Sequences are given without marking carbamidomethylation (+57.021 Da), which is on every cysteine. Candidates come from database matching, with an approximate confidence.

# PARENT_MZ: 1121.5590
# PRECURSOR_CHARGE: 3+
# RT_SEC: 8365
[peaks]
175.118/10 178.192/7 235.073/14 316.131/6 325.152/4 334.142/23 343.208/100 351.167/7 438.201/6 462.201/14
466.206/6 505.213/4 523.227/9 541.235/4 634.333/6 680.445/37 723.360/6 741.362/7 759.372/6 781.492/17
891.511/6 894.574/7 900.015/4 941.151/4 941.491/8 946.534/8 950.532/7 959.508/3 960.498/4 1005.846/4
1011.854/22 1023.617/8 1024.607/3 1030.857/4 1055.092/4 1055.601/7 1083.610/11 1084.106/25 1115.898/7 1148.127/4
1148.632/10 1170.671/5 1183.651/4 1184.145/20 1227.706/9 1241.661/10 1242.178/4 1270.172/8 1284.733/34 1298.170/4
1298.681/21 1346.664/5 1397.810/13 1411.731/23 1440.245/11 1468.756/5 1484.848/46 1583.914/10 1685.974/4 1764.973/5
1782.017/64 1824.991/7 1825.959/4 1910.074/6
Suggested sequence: none found
Precursor neutral mass: 3361.655 Da

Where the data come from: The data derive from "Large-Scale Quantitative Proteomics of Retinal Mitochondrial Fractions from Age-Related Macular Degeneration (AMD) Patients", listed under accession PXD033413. Species of origin: Homo sapiens. Sample details: material: retinal pigment epithelium, organelle-enriched fraction; clinical group: early AMD (Minnesota Grading System stage 2). Peptides were produced with trypsin as the protease. The measurements were made on Orbitrap Fusion Lumos.